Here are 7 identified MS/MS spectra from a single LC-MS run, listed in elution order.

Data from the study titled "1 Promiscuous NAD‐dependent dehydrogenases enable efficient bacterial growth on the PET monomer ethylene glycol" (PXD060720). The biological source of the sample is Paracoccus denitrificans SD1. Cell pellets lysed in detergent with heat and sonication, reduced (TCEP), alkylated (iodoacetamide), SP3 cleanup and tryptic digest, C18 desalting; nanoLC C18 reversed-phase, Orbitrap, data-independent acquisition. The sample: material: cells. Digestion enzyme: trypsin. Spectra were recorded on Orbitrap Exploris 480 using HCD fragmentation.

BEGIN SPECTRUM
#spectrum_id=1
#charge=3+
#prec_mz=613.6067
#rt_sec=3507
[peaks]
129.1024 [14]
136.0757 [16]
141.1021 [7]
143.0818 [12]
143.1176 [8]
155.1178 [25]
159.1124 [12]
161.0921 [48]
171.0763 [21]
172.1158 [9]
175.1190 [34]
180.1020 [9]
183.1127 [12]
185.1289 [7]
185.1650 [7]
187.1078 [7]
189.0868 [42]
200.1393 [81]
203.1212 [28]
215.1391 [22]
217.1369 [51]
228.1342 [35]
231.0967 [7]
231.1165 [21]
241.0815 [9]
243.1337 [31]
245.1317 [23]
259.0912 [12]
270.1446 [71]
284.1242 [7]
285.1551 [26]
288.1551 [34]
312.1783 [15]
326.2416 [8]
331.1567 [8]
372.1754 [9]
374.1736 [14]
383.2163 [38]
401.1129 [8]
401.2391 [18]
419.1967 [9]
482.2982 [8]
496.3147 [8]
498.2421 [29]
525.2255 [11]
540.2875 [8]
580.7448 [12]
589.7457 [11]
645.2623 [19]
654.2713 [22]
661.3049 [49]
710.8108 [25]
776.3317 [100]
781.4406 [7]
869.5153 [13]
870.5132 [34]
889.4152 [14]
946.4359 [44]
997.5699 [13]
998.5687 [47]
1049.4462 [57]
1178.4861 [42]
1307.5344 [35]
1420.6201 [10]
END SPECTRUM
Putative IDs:
* TSVMLEECGLDYDAHR (confidence 0.90)
Protein's organism: Paracoccus denitrificans; Neutral mass: 1837.798 Da
Fragment matches:
* 175.1190 = y1
* 312.1783 = y2
* 383.2163 = y3
* 498.2421 = y4
* 661.3049 = y5
* 331.1567 = y5++
* 776.3317 = y6
* 889.4152 = y7
* 946.4359 = y8
* 1049.4462 = y9
* 525.2255 = y9++
* 589.7457 = y10++
* 1307.5344 = y11
* 654.2713 = y11++
* 1420.6201 = y12
* 710.8108 = y12++
* 189.0868 = b2
* 288.1551 = b3
* 419.1967 = b4
* 580.7448 = y10-H2O++
* 645.2623 = y11-H2O++
* 171.0763 = b2-H2O
* 270.1446 = b3-H2O
* 161.0921 = a2
* 159.1124 = internal SV-CO
* 187.1078 = internal SV
* 203.1212 = internal VM-CO
* 215.1391 = internal LE-CO
* 217.1369 = internal ML-CO
* 231.0967 = internal EE-CO
* 231.1165 = internal VM
* 241.0815 = internal EE-H2O
* 243.1337 = internal LE
* 245.1317 = internal ML
* 259.0912 = internal EE
* 372.1754 = internal LEE
* 374.1736 = internal MLE
* 136.0757 = Imm-Y

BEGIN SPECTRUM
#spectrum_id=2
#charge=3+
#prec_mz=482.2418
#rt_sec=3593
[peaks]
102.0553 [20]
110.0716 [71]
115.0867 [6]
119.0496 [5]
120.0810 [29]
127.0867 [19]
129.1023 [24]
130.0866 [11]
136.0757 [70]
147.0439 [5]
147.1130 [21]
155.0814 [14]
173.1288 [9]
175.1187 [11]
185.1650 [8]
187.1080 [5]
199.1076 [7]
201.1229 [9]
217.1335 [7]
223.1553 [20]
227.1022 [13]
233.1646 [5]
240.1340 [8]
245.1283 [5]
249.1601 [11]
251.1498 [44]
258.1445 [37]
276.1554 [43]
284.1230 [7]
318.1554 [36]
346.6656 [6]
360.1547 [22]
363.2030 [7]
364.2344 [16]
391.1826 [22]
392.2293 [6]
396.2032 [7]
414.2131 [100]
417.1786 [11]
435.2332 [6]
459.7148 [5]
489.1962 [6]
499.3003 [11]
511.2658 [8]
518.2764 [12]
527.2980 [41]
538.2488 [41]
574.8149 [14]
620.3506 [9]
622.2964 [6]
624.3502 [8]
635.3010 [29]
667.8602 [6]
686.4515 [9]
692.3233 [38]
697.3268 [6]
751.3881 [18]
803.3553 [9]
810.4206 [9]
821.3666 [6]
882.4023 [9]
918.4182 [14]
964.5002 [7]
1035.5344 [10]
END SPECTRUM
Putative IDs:
* YLHIPEGPFDEK (confidence 0.99)
Elemental formula: C68H97N15O20; Protein's organism: Paracoccus denitrificans; Neutral mass: 1443.704 Da
Fragment matches:
* 147.1130 = y1
* 276.1554 = y2
* 391.1826 = y3
* 538.2488 = y4
* 635.3010 = y5
* 318.1554 = y5++
* 692.3233 = y6
* 346.6656 = y6++
* 821.3666 = y7
* 918.4182 = y8
* 459.7148 = y8++
* 414.2131 = b3
* 527.2980 = b4
* 624.3502 = b5
* 810.4206 = b7
* 129.1023 = y1-H2O
* 130.0866 = y1-NH3
* 258.1445 = y2-H2O
* 803.3553 = y7-H2O
* 396.2032 = b3-H2O
* 249.1601 = a2
* 499.3003 = a4
* 127.0867 = internal GP-CO
* 155.0814 = internal GP
* 199.1076 = internal PE-CO
* 217.1335 = internal PF-CO
* 223.1553 = internal LH-CO
* 227.1022 = internal PE
* 245.1283 = internal PF
* 251.1498 = internal LH
* 284.1230 = internal PEG
* 360.1547 = internal PFD
* 364.2344 = internal LHI
* 417.1786 = internal GPFD
* 489.1962 = internal PFDE
* 102.0553 = Imm-E
* 110.0716 = Imm-H
* 120.0810 = Imm-F
* 136.0757 = Imm-Y

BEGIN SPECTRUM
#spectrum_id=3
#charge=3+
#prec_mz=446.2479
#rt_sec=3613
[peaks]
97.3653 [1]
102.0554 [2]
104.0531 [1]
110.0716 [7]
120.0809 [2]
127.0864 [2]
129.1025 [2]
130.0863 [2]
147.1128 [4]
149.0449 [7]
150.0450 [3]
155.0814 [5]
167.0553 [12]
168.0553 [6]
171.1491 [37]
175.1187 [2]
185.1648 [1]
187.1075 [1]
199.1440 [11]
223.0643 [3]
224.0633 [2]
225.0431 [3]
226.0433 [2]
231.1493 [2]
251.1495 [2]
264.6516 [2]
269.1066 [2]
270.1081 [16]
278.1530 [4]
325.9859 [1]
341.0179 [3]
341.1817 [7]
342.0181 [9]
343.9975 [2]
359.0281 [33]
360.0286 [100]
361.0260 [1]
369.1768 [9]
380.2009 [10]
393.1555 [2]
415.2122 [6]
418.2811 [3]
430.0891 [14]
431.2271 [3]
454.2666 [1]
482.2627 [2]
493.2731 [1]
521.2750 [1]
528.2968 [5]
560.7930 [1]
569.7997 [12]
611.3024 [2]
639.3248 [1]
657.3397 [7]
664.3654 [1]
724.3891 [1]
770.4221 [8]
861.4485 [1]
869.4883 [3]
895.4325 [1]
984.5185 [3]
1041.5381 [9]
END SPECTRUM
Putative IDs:
* VVPGDVLELHMK (confidence 0.99)
Elemental formula: C60H101N15O17S; Protein's organism: Paracoccus denitrificans; Neutral mass: 1335.722 Da
Fragment matches:
* 147.1128 = y1
* 278.1530 = y2
* 415.2122 = y3
* 528.2968 = y4
* 264.6516 = y4++
* 657.3397 = y5
* 770.4221 = y6
* 869.4883 = y7
* 984.5185 = y8
* 1041.5381 = y9
* 521.2750 = y9++
* 569.7997 = y10++
* 380.2009 = y10+++
* 199.1440 = b2
* 129.1025 = y1-H2O
* 130.0863 = y1-NH3
* 639.3248 = y5-H2O
* 560.7930 = y10-H2O++
* 171.1491 = a2
* 270.1081 = internal PGD
* 369.1768 = internal VPGD
* 482.2627 = internal PGDVL
* 493.2731 = internal LELH
* 611.3024 = internal PGDVLE
* 102.0554 = Imm-E
* 104.0531 = Imm-M
* 110.0716 = Imm-H

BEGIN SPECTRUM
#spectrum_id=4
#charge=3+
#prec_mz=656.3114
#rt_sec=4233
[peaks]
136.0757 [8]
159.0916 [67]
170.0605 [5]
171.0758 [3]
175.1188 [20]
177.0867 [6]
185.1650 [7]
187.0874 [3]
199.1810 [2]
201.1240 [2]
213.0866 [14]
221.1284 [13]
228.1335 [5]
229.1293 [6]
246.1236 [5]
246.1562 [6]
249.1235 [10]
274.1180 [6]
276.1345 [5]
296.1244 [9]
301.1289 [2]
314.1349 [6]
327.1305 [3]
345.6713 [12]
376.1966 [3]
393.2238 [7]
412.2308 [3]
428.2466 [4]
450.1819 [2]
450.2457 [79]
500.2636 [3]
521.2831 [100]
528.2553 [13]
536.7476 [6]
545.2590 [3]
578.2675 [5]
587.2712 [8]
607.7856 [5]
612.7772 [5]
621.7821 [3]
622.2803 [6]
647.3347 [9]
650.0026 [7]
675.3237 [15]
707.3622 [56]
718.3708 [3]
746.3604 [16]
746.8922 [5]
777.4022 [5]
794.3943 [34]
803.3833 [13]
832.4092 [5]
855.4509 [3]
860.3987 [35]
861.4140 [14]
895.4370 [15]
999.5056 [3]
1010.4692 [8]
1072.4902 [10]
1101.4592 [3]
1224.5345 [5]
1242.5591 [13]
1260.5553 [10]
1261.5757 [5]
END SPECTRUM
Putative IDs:
* GGIYHFAGGPDTSWAGFAR (confidence 0.99)
Elemental formula: C91H123N25O25; Protein's organism: Paracoccus denitrificans; Neutral mass: 1965.912 Da
Fragment matches:
* 175.1188 = y1
* 246.1562 = y2
* 393.2238 = y3
* 450.2457 = y4
* 521.2831 = y5
* 707.3622 = y6
* 794.3943 = y7
* 895.4370 = y8
* 1010.4692 = y9
* 228.1335 = b3
* 528.2553 = b5
* 675.3237 = b6
* 746.3604 = b7
* 803.3833 = b8
* 860.3987 = b9
* 1072.4902 = b11
* 536.7476 = b11++
* 587.2712 = b12++
* 1260.5553 = b13
* 229.1293 = y2-NH3
* 376.1966 = y3-NH3
* 345.6713 = y6-NH3++
* 545.2590 = y10-H2O++
* 578.2675 = b12-H2O++
* 1242.5591 = b13-H2O
* 621.7821 = b13-H2O++
* 500.2636 = a5
* 718.3708 = a7
* 832.4092 = a9
* 213.0866 = internal PD
* 246.1236 = internal SW-CO
* 274.1180 = internal SW
* 276.1345 = internal FAG
* 296.1244 = internal PDT-H2O
* 301.1289 = internal YH
* 314.1349 = internal PDT
* 327.1305 = internal GGPD
* 136.0757 = Imm-Y
* 159.0916 = Imm-W

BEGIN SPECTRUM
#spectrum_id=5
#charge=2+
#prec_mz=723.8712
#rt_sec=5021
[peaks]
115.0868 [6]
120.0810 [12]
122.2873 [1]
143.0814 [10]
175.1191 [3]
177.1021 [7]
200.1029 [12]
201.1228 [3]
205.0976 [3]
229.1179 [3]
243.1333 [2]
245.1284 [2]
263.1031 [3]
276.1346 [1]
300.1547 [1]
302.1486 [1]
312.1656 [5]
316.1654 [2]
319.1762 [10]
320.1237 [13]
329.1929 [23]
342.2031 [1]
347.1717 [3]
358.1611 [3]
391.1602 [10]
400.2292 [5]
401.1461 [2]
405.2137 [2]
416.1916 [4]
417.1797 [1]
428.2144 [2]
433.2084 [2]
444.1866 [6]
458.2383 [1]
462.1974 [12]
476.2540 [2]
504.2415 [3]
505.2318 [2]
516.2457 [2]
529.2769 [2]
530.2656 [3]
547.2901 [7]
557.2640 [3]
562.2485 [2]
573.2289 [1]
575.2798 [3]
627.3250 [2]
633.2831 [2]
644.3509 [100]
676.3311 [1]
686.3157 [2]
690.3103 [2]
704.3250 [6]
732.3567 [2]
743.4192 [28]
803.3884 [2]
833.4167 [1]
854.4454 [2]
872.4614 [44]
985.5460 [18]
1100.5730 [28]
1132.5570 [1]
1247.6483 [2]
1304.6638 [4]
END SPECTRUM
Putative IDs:
* AAGFDIEVPFAPGR (confidence 0.99)
Elemental formula: C67H99N17O19; Protein's organism: Paracoccus denitrificans; Neutral mass: 1445.728 Da
Fragment matches:
* 175.1191 = y1
* 329.1929 = y3
* 400.2292 = y4
* 644.3509 = y6
* 743.4192 = y7
* 872.4614 = y8
* 985.5460 = y9
* 1100.5730 = y10
* 1247.6483 = y11
* 1304.6638 = y12
* 143.0814 = b2
* 200.1029 = b3
* 347.1717 = b4
* 462.1974 = b5
* 575.2798 = b6
* 704.3250 = b7
* 803.3884 = b8
* 312.1656 = y3-NH3
* 627.3250 = y6-NH3
* 854.4454 = y8-H2O
* 444.1866 = b5-H2O
* 686.3157 = b7-H2O
* 115.0868 = a2
* 319.1762 = a4
* 547.2901 = a6
* 676.3311 = a7
* 177.1021 = internal GF-CO
* 201.1228 = internal DI-CO
* 205.0976 = internal GF
* 229.1179 = internal DI
* 243.1333 = internal IE
* 245.1284 = internal PF
* 263.1031 = internal FD
* 276.1346 = internal AGF
* 316.1654 = internal PFA
* 320.1237 = internal GFD
* 342.2031 = internal IEV
* 358.1611 = internal DIE
* 391.1602 = internal AGFD
* 433.2084 = internal GFDI
* 505.2318 = internal FDIE
* 120.0810 = Imm-F

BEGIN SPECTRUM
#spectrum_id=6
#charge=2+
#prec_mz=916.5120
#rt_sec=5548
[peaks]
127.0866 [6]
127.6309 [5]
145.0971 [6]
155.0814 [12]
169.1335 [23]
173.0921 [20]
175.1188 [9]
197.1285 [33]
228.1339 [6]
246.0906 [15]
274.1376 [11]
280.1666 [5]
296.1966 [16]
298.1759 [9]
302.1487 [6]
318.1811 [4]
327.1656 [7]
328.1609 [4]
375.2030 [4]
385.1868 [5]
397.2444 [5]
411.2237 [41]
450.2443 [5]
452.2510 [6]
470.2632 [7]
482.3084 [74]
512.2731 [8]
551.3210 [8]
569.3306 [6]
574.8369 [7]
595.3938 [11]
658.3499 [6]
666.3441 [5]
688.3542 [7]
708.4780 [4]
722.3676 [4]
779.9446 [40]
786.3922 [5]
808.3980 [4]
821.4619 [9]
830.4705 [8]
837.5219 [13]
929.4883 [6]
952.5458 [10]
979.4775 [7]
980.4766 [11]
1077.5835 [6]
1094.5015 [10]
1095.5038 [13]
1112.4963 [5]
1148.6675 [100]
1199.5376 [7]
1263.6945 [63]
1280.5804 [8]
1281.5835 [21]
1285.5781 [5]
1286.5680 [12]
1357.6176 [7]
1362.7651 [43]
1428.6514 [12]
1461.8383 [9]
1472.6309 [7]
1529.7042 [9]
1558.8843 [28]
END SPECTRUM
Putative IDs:
* TATPVVDPVDEILPPLR (confidence 0.99)
Elemental formula: C83H138N20O26; Protein's organism: Paracoccus denitrificans; Neutral mass: 1831.009 Da
Fragment matches:
* 175.1188 = y1
* 482.3084 = y4
* 595.3938 = y5
* 708.4780 = y6
* 837.5219 = y7
* 952.5458 = y8
* 1148.6675 = y10
* 574.8369 = y10++
* 1263.6945 = y11
* 1362.7651 = y12
* 1461.8383 = y13
* 1558.8843 = y14
* 779.9446 = y14++
* 830.4705 = y15++
* 173.0921 = b2
* 274.1376 = b3
* 470.2632 = b5
* 569.3306 = b6
* 821.4619 = y15-H2O++
* 155.0814 = b2-H2O
* 452.2510 = b5-H2O
* 551.3210 = b6-H2O
* 666.3441 = b7-H2O
* 145.0971 = a2
* 169.1335 = internal PV-CO
* 197.1285 = internal PV
* 280.1666 = internal TPV-H2O
* 296.1966 = internal PVV
* 298.1759 = internal TPV
* 397.2444 = internal TPVV
* 411.2237 = internal PVVD

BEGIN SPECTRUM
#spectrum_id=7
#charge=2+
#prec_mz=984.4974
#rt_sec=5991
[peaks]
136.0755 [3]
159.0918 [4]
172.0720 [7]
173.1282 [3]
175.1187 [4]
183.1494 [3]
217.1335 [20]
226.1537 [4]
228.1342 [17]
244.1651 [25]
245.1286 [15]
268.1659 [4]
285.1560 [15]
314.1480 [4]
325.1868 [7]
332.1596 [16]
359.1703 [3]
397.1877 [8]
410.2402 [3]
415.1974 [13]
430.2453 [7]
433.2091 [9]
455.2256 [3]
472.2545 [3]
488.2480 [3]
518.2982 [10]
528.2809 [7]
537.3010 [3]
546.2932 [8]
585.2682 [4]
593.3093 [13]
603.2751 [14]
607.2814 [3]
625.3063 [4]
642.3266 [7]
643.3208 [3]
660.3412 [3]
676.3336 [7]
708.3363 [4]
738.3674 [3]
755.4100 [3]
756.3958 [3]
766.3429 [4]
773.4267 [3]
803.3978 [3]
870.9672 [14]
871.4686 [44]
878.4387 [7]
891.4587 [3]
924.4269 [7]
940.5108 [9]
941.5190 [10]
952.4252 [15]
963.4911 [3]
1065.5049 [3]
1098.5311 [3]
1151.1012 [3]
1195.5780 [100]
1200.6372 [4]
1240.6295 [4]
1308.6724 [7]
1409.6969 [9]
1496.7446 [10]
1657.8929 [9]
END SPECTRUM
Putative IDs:
* LNPFSTLPGYGIDYWPK (confidence 0.99)
Elemental formula: C96H134N20O25; Neutral mass: 1966.980 Da
Fragment matches:
* 244.1651 = y2
* 430.2453 = y3
* 593.3093 = y4
* 708.3363 = y5
* 878.4387 = y7
* 1098.5311 = y9
* 1195.5780 = y10
* 1308.6724 = y11
* 1409.6969 = y12
* 1496.7446 = y13
* 228.1342 = b2
* 325.1868 = b3
* 472.2545 = b4
* 660.3412 = b6
* 773.4267 = b7
* 226.1537 = y2-H2O
* 803.3978 = y6-H2O
* 455.2256 = b4-NH3
* 642.3266 = b6-H2O
* 643.3208 = b6-NH3
* 755.4100 = b7-H2O
* 756.3958 = b7-NH3
* 217.1335 = internal PF-CO
* 245.1286 = internal PF
* 268.1659 = internal LPG
* 314.1480 = internal PFS-H2O
* 332.1596 = internal PFS
* 359.1703 = internal NPF
* 433.2091 = internal PFST
* 488.2480 = internal PGYGI
* 546.2932 = internal PFSTL
* 603.2751 = internal PGYGID
* 136.0755 = Imm-Y
* 159.0918 = Imm-W
Probable second peptide in the scan: GNLVAVVSNGTAVLGLGNIGALASKPVM(+15.99)EGK [z=3] - b2 172.0720, b3 285.1560, y6 676.3336, y8 891.4587, y17 1657.8929